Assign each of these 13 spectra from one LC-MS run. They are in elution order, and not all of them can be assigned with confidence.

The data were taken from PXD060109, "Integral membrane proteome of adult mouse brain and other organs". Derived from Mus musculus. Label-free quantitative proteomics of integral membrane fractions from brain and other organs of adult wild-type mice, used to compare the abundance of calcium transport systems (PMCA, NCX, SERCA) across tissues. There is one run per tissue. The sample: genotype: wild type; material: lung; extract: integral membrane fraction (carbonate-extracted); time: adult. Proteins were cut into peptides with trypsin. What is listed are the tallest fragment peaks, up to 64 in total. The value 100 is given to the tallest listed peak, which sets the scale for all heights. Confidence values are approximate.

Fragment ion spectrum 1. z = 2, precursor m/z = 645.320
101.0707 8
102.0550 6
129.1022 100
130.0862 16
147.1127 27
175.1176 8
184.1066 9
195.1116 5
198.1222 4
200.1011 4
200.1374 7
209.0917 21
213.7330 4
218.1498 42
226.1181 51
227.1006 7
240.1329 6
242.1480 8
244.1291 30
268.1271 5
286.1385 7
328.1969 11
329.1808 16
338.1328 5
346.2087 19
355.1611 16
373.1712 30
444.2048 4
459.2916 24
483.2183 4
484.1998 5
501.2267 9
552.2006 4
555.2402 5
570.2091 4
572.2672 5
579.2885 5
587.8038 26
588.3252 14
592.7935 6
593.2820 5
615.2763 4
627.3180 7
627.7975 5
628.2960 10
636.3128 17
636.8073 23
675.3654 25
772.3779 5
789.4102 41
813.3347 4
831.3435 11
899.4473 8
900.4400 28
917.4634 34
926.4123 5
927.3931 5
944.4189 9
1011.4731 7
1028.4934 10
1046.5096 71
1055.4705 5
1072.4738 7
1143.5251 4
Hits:
1) DKEQNSELQAK [firm]
Formula: C52H88N16O22
Matched intensity: 87%
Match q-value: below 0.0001
Protein match: Periplakin (Ppl, Q9R269)
Peak identities: y1 = 147.1127; y2 = 218.1498; y3 = 346.2087; y4 = 459.2916; y5 = 588.3252; y6 = 675.3654; y7 = 789.4102; y8 = 917.4634; y9 = 1046.5096; y10++ = 587.8038; b2 = 244.1291; b3 = 373.1712; b4 = 501.2267; b5 = 615.2763; b7 = 831.3435; b8 = 944.4189; b9 = 1072.4738; b10 = 1143.5251; b10++ = 572.2672; y1-H2O = 129.1022; y1-NH3 = 130.0862; y2-H2O = 200.1374; y3-H2O = 328.1969; y3-NH3 = 329.1808; y7-NH3 = 772.3779; y8-H2O = 899.4473; y8-NH3 = 900.4400; y9-H2O = 1028.4934; y10-NH3++ = 579.2885; b2-H2O = 226.1181; b2-NH3 = 227.1006; b3-H2O = 355.1611; b4-H2O = 483.2183; b4-NH3 = 484.1998; b7-H2O = 813.3347; b8-H2O = 926.4123; b8-NH3 = 927.3931; b9-NH3 = 1055.4705; p-H2O++ = 636.3128; p-NH3++ = 636.8073; int. QA = 200.1011; int. LQ = 242.1480; int. NSEL = 444.2048; Imm-Q = 101.0707; Imm-E = 102.0550

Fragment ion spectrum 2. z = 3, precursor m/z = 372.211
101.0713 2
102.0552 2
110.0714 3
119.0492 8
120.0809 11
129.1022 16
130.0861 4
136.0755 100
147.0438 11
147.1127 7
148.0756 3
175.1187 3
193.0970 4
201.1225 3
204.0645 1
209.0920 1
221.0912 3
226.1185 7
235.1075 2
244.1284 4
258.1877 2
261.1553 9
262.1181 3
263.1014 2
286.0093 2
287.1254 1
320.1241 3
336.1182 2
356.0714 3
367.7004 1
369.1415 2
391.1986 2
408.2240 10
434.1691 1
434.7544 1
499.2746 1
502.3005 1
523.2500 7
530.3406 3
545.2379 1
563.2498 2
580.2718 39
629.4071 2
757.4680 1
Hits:
1) VEEQVNLRK [good]
Formula: C47H83N15O16
Matched intensity: 14%
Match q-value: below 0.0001
Protein match: Spectrin beta chain, erythrocytic (Sptb, P15508)
Peak identities: y1 = 147.1127; y4 = 530.3406; y5 = 629.4071; y6 = 757.4680; y1-H2O = 129.1022; y1-NH3 = 130.0861; y7-H2O++ = 434.7544; y8-H2O++ = 499.2746; a2 = 201.1225; Imm-Q = 101.0713; Imm-E = 102.0552

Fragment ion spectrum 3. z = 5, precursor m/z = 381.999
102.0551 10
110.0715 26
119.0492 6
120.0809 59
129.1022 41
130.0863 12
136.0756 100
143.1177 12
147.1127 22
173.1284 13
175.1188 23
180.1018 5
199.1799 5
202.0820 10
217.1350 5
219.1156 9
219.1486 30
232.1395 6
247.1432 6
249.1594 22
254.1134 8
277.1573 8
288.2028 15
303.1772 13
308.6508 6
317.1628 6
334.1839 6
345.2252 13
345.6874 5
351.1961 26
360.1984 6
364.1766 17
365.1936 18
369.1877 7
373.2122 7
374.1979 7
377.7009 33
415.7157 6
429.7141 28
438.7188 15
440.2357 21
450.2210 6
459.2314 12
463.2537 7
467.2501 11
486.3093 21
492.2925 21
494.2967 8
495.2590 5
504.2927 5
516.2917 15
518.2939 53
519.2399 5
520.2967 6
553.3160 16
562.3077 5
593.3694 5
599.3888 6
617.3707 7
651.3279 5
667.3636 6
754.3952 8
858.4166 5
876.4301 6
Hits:
1) EGHGRPIELYSNLHQR [firm]
Formula: C82H128N28O25
Matched intensity: 41%
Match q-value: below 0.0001
Protein match: C-C chemokine receptor-like 2 (Ccrl2, O35457)
Peak identities: y1 = 175.1188; y2 = 303.1772; y3 = 440.2357; y4 = 553.3160; y5 = 667.3636; y5++ = 334.1839; y6 = 754.3952; y6++ = 377.7009; y7++ = 459.2314; b7++ = 374.1979; b8 = 876.4301; b8++ = 438.7188; b9++ = 495.2590; y6-NH3++ = 369.1877; b5-H2O = 519.2399; b6-H2O++ = 308.6508; b7-H2O++ = 365.1936; b8-H2O = 858.4166; b8-H2O++ = 429.7141; a1 = 102.0551; int. SN = 202.0820; Imm-H = 110.0715; Imm-Y = 136.0756

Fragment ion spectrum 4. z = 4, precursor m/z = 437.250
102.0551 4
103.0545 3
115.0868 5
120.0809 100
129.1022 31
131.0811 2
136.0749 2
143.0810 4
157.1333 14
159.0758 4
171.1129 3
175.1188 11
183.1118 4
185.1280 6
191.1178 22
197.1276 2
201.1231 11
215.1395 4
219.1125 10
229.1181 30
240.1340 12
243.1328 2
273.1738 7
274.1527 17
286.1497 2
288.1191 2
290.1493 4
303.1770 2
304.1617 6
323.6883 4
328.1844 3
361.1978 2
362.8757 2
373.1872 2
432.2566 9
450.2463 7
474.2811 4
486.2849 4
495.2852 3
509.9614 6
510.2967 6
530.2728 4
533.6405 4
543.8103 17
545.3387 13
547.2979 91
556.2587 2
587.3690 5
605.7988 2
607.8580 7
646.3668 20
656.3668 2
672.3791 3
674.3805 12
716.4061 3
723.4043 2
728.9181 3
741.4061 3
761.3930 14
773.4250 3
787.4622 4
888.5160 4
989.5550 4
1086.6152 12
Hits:
1) FAALEKPTTLELKER [firm]
Formula: C79H132N20O24
Matched intensity: 52%
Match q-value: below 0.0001
Protein match: Spectrin beta chain, erythrocytic (Sptb, P15508)
Peak identities: y1 = 175.1188; y2 = 304.1617; y3 = 432.2566; y4 = 545.3387; y4++ = 273.1738; y5 = 674.3805; y6 = 787.4622; y7 = 888.5160; y8 = 989.5550; y8++ = 495.2852; y9 = 1086.6152; y9++ = 543.8103; y9+++ = 362.8757; y10++ = 607.8580; y11++ = 672.3791; y12++ = 728.9181; y12+++ = 486.2849; y13+++ = 509.9614; y14+++ = 533.6405; b2 = 219.1125; b3 = 290.1493; y2-H2O = 286.1497; y5-H2O = 656.3668; a2 = 191.1178; int. AA-CO = 115.0868; int. AA = 143.0810; int. AL-CO = 157.1333; int. AL = 185.1280; int. TL-H2O = 197.1276; int. TL = 215.1395; int. LE = 243.1328; Imm-E = 102.0551; Imm-F = 120.0809; y13+++ isotope = 510.2967
Probably mixed in: TGEILWR (2+, m/z 437.74): b2 = 159.0758; b3 = 288.1191; y2 = 361.1978; y3 = 474.2811; y4 = 587.3690; y5 = 716.4061; y6 = 773.4250

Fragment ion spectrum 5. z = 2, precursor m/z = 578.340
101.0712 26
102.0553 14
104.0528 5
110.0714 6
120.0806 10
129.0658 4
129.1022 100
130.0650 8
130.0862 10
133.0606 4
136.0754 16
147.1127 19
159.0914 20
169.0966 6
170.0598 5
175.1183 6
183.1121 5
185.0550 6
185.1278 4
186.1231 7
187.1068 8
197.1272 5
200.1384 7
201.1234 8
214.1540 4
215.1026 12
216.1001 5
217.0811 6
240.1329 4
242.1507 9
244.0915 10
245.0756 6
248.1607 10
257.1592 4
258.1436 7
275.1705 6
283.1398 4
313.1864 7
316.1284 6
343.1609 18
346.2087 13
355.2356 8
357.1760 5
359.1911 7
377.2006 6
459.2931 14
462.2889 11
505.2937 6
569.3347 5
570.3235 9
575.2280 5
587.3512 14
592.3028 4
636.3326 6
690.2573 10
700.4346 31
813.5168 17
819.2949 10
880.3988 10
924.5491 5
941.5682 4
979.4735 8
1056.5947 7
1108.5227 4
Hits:
1) VDQLLQLAQK [firm]
Formula: C51H90N14O16
Matched intensity: 54%
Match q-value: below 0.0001
Protein match: ATP-binding cassette sub-family B member 10, mitochondrial (Abcb10, Q9JI39)
Peak identities: y1 = 147.1127; y2 = 275.1705; y3 = 346.2087; y4 = 459.2931; y5 = 587.3512; y6 = 700.4346; y7 = 813.5168; y8 = 941.5682; y9 = 1056.5947; b2 = 215.1026; b3 = 343.1609; b5 = 569.3347; y1-H2O = 129.1022; y1-NH3 = 130.0862; y2-H2O = 257.1592; y2-NH3 = 258.1436; y5-NH3 = 570.3235; y8-NH3 = 924.5491; a2 = 187.1068; int. QLA = 313.1864; int. QLL = 355.2356; int. DQL = 357.1760; Imm-Q = 101.0712

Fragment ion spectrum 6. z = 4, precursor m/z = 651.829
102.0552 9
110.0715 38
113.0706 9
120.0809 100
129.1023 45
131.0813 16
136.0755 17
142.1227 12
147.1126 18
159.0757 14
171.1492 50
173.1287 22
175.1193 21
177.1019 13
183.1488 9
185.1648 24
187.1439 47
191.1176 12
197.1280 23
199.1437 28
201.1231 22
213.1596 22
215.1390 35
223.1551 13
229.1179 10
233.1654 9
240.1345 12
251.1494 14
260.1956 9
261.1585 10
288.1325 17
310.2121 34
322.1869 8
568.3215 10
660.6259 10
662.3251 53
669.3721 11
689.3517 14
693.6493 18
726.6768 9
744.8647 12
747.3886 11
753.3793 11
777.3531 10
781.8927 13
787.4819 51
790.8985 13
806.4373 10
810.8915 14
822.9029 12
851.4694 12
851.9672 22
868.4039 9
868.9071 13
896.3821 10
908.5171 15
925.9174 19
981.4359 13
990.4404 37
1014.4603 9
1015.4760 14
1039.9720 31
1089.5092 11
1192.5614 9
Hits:
1) LTLVVVEDDDQGKEQEHTFVFR [firm]
Formula: C115H178N30O39
Matched intensity: 59%
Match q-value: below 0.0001
Protein match: Band 4.1-like protein 5 (Epb41l5, Q8BGS1)
Peak identities: y1 = 175.1193; y2 = 322.1869; y4 = 568.3215; y5 = 669.3721; y6 = 806.4373; y9 = 1192.5614; y11++ = 689.3517; y12++ = 753.3793; y13++ = 810.8915; y14++ = 868.4039; y15++ = 925.9174; y16++ = 990.4404; y16+++ = 660.6259; y17++ = 1039.9720; y17+++ = 693.6493; y18++ = 1089.5092; y18+++ = 726.6768; b2 = 215.1390; y12-NH3++ = 744.8647; y16-H2O++ = 981.4359; b2-H2O = 197.1280; b3-H2O = 310.2121; a2 = 187.1439; int. VV-CO = 171.1492; int. LV-CO = 185.1648; int. VV = 199.1437; int. VE-CO = 201.1231; int. LV = 213.1596; int. VE = 229.1179; Imm-E = 102.0552; Imm-H = 110.0715; Imm-F = 120.0809; y14++ isotope = 868.9071

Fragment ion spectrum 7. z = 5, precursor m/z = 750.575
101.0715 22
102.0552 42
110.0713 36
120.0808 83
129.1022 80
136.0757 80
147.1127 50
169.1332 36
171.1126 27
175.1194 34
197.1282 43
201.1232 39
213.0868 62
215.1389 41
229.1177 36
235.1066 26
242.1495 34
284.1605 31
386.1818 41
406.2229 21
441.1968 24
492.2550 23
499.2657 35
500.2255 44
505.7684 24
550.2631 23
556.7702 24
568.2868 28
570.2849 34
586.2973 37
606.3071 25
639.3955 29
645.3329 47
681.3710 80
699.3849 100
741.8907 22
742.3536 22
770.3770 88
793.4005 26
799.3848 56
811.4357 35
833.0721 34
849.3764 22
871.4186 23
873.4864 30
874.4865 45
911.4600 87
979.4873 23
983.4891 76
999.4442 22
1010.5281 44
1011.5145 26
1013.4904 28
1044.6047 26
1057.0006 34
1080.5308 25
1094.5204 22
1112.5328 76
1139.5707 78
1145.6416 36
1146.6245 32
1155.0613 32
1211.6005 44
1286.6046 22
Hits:
1) TFHLSLPDVELTSPVSSHAEYQVVEGDGDGGHKLK [firm]
Formula: C165H254N44O56
Matched intensity: 74%
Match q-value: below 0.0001
Protein match: Periaxin (Prx, O55103)
Peak identities: y1 = 147.1127; y6 = 639.3955; y8 = 811.4357; y8++ = 406.2229; y10 = 983.4891; y11 = 1112.5328; y11++ = 556.7702; y12 = 1211.6005; y12++ = 606.3071; y19++ = 1013.4904; y20++ = 1057.0006; y22++ = 1155.0613; y22+++ = 770.3770; y23+++ = 799.3848; y24+++ = 833.0721; b3 = 386.1818; b4 = 499.2657; b5 = 586.2973; b6 = 699.3849; b8 = 911.4600; b9 = 1010.5281; b9++ = 505.7684; b10 = 1139.5707; b10++ = 570.2849; y1-H2O = 129.1022; y11-H2O = 1094.5204; b5-H2O = 568.2868; b6-H2O = 681.3710; int. PV-CO = 169.1332; int. PV = 197.1282; int. LS = 201.1232; int. PD = 213.0868; int. LT = 215.1389; int. VE = 229.1177; int. SPV = 284.1605; int. PDVE = 441.1968; Imm-Q = 101.0715; Imm-E = 102.0552; Imm-H = 110.0713; Imm-F = 120.0808; Imm-Y = 136.0757

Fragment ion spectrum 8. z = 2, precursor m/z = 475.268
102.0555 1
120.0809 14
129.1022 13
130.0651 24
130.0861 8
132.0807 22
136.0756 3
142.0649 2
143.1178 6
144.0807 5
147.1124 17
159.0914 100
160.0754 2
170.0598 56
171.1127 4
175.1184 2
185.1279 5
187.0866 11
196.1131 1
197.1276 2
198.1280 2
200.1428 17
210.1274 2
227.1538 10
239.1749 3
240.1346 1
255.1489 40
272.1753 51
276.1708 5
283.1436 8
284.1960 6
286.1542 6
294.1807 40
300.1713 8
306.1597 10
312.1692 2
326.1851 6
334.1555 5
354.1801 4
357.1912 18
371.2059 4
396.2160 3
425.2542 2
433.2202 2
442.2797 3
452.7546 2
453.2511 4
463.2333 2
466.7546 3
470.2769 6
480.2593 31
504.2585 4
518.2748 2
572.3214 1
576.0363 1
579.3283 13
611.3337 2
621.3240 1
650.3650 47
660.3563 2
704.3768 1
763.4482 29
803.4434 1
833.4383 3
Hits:
1) WLAVWFK [firm]
Formula: C51H68N10O8
Matched intensity: 65%
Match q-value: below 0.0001
Protein match: Serine incorporator 3 (Serinc3, Q9QZI9)
Peak identities: y1 = 147.1124; y2 = 294.1807; y3 = 480.2593; y4 = 579.3283; y5 = 650.3650; y6 = 763.4482; b2 = 300.1713; b3 = 371.2059; b4 = 470.2769; y1-H2O = 129.1022; y1-NH3 = 130.0861; y2-H2O = 276.1708; y3-NH3 = 463.2333; a2 = 272.1753; a4 = 442.2797; p-NH3++ = 466.7546; int. AV-CO = 143.1178; int. AV = 171.1127; int. LA = 185.1279; int. LAV = 284.1960; int. VW = 286.1542; int. WF-CO = 306.1597; int. WF = 334.1555; int. AVW = 357.1912; int. VWF = 433.2202; int. AVWF = 504.2585; Imm-F = 120.0809; Imm-W = 159.0914

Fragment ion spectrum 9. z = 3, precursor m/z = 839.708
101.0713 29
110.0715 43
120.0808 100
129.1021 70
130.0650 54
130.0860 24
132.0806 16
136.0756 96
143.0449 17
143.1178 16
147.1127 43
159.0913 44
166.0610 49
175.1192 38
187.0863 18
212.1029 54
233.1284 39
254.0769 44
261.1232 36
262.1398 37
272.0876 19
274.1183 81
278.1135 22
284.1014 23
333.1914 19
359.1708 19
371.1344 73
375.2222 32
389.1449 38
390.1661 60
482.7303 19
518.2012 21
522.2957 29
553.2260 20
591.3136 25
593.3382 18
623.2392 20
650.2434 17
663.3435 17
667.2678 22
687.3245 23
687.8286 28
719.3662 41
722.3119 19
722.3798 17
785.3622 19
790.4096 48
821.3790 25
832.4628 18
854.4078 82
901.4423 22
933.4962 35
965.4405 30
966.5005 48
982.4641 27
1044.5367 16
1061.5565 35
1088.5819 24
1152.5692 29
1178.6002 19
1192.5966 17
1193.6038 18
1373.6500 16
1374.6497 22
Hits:
1) DWSFPYEYNYGLQGGM(+15.99)AFLDK [good]
Formula: C118H157N25O35S
Matched intensity: 50%
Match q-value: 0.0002
Protein match: Atlastin-3 (Atl3, Q91YH5)
Peak identities: y1 = 147.1127; y2 = 262.1398; y3 = 375.2222; y4 = 522.2957; y8 = 854.4078; y9 = 982.4641; y11 = 1152.5692; b3 = 389.1449; y1-H2O = 129.1021; y1-NH3 = 130.0860; y8-CH4SO = 790.4096; y9-NH3 = 965.4405; y9-H2O++ = 482.7303; b2-H2O = 284.1014; b3-H2O = 371.1344; b4-H2O = 518.2012; a2 = 274.1183; int. PYE = 390.1661; int. PYEY = 553.2260; int. PYEYN = 667.2678; Imm-Q = 101.0713; Imm-F = 120.0808; Imm-Y = 136.0756; Imm-W = 159.0913
Probably mixed in: IPTQPNAPFPNFMQTIQTTVDR (3+, m/z 839.42): y1 = 175.1192; y5 = 591.3136; y6 = 719.3662; b7 = 722.3798; y8 = 933.4962; b9 = 966.5005; y9 = 1061.5565; y10 = 1192.5966

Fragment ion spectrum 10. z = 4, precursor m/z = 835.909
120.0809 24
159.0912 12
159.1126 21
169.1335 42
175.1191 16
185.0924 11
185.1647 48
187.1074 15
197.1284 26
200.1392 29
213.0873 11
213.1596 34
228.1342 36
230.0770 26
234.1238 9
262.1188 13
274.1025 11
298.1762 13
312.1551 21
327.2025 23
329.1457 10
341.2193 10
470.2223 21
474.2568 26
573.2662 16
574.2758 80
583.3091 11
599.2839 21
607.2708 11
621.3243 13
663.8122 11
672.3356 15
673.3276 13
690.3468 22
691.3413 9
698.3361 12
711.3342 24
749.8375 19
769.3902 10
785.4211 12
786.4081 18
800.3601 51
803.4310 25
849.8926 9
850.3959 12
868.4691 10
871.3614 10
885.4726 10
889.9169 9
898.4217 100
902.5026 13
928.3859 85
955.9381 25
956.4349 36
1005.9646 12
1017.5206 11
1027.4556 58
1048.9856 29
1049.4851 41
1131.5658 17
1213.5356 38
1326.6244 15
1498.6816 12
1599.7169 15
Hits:
1) VLNFDTLVDNISVDPVTGDLWVGC(+57.02)HPNGMR [firm]
Formula: C146H226N40O46S2
Matched intensity: 90%
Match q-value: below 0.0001
Protein match: Serum paraoxonase/arylesterase 1 (Pon1, P52430)
Peak identities: y1 = 175.1191; y5 = 574.2758; y6 = 711.3342; y7 = 871.3614; y8 = 928.3859; y9 = 1027.4556; y10 = 1213.5356; y10++ = 607.2708; y11 = 1326.6244; y11++ = 663.8122; y13++ = 749.8375; y14 = 1599.7169; y14++ = 800.3601; y15++ = 849.8926; y16++ = 898.4217; y16+++ = 599.2839; y17++ = 955.9381; y19++ = 1048.9856; b2 = 213.1596; b3 = 327.2025; b6 = 690.3468; b7 = 803.4310; b8 = 902.5026; b9 = 1017.5206; b10 = 1131.5658; y16-NH3++ = 889.9169; b6-H2O = 672.3356; b7-H2O = 785.4211; b7-NH3 = 786.4081; b8-NH3 = 885.4726; a2 = 185.1647; int. SV-CO = 159.1126; int. PV-CO = 169.1335; int. DP-CO = 185.0924; int. SV = 187.1074; int. PV = 197.1284; int. LN-CO = 200.1392; int. DP = 213.0873; int. LN = 228.1342; int. DN = 230.0770; int. NF-CO = 234.1238; int. NF = 262.1188; int. TGD = 274.1025; int. PVT = 298.1762; int. VDP = 312.1551; int. VDN = 329.1457; int. PVTGD = 470.2223; int. PVTGDL = 583.3091; Imm-F = 120.0809; Imm-W = 159.0912; y15++ isotope = 850.3959; y17++ isotope = 956.4349; y19++ isotope = 1049.4851

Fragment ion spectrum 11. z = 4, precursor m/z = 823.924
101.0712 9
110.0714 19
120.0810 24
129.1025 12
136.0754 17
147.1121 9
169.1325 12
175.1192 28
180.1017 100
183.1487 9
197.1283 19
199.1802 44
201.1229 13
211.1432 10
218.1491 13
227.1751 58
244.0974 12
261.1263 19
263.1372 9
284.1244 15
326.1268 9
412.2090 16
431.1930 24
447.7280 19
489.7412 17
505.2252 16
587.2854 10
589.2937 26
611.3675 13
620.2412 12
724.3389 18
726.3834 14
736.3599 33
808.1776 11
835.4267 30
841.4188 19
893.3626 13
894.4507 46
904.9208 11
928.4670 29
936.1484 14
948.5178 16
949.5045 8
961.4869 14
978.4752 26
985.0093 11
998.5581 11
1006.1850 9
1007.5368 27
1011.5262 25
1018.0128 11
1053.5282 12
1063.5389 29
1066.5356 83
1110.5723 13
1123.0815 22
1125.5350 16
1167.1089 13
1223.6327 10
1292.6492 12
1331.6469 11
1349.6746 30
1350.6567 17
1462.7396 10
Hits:
1) LM(+15.99)GGLDMLILNHITQTSLSLFHDDIHSVR [fair]
2) LMGGLDM(+15.99)LILNHITQTSLSLFHDDIHSVR [speculative]
Protein match: 11-beta-hydroxysteroid dehydrogenase 1 (Hsd11b1, P50172)
Peak identities for the leading candidate: y1 = 175.1192; y5 = 611.3675; y6 = 726.3834; y7 = 841.4188; y8 = 978.4752; y8++ = 489.7412; y9 = 1125.5350; y16++ = 928.4670; y17++ = 985.0093; y18++ = 1053.5282; y19++ = 1110.5723; y20++ = 1167.1089; y21++ = 1223.6327; y27+++ = 1011.5262; b2 = 261.1263; y7-H2O++ = 412.2090; b2-CH4SO = 197.1283; Imm-Q = 101.0712; Imm-H = 110.0714; Imm-F = 120.0810

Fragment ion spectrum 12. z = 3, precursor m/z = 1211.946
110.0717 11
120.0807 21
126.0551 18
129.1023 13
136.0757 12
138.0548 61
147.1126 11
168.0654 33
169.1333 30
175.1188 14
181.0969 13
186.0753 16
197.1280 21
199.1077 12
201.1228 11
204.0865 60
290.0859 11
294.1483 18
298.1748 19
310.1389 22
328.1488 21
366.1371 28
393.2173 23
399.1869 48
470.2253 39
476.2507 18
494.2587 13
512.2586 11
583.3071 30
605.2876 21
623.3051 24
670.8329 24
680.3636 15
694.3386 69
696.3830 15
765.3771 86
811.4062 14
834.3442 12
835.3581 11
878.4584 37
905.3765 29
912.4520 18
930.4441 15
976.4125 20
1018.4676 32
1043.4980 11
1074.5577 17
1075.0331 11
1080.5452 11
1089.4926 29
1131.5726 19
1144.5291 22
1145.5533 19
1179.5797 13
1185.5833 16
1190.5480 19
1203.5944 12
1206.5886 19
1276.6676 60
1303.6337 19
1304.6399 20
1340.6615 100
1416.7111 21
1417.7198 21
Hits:
1) (-17.03)-QALPTEAAILTLAPHSSYFDAIPVTMTMSSIVM(+15.99)K [good]
Formula: C163H261N37O50S3
Matched intensity: 53%
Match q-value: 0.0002
Protein match: Lysophosphatidylcholine acyltransferase 1 (Lpcat1, Q3TFD2)
Peak identities: y1 = 147.1126; y2 = 294.1483; y6 = 680.3636; y7 = 811.4062; y8 = 912.4520; y9 = 1043.4980; y10 = 1144.5291; y12 = 1340.6615; y12++ = 670.8329; b4 = 393.2173; b5 = 494.2587; b6 = 623.3051; b7 = 694.3386; b8 = 765.3771; b9 = 878.4584; y1-H2O = 129.1023; y10-CH4SO = 1080.5452; y12-CH4SO = 1276.6676; b5-H2O = 476.2507; b6-H2O = 605.2876; int. PVT = 298.1748; int. PTE-H2O = 310.1389; int. PTE = 328.1488; int. PTEA = 399.1869; int. PTEAA = 470.2253; int. PTEAAI = 583.3071; Imm-H = 110.0717; Imm-F = 120.0807; Imm-Y = 136.0757

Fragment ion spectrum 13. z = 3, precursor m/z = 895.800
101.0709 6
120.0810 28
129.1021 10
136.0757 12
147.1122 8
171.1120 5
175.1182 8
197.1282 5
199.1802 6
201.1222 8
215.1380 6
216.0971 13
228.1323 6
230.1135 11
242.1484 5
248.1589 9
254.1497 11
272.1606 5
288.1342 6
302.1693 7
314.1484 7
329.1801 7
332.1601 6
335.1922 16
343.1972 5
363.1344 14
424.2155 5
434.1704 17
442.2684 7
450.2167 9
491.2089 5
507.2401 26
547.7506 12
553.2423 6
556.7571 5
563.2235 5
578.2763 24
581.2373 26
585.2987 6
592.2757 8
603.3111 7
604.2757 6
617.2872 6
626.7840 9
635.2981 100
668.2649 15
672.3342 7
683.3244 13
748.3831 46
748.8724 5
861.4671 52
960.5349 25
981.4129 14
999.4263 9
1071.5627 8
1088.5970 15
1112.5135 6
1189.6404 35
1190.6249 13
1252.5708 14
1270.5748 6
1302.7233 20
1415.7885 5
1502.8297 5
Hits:
1) TNM(+15.99)AFSPFSIASLLTQVLLGAGDSTK [firm]
Formula: C119H193N29O39S
Matched intensity: 84%
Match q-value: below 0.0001
Protein match: Plasma protease C1 inhibitor (Serping1, P97290)
Peak identities: y1 = 147.1122; y2 = 248.1589; y3 = 335.1922; y4 = 450.2167; y5 = 507.2401; y6 = 578.2763; y7 = 635.2981; y8 = 748.3831; y9 = 861.4671; y10 = 960.5349; y11 = 1088.5970; y12 = 1189.6404; y13 = 1302.7233; y15 = 1502.8297; b2 = 216.0971; b3 = 363.1344; b4 = 434.1704; b5 = 581.2373; b6 = 668.2649; b9 = 999.4263; b10 = 1112.5135; b12 = 1270.5748; y1-H2O = 129.1021; y7-H2O = 617.2872; y11-NH3 = 1071.5627; b5-H2O = 563.2235; b6-CH4SO = 604.2757; b9-H2O = 981.4129; b12-H2O = 1252.5708; a5 = 553.2423; int. LG = 171.1120; int. LT-H2O = 197.1282; int. SI = 201.1222; int. LT = 215.1380; int. QV = 228.1323; int. TQ = 230.1135; int. LGA = 242.1484; int. SIA-H2O = 254.1497; int. SIA = 272.1606; int. FSP-H2O = 314.1484; int. TQV = 329.1801; int. FSP = 332.1601; int. LTQ = 343.1972; int. LTQV = 442.2684; int. PFSIAS = 603.3111; Imm-Q = 101.0709; Imm-F = 120.0810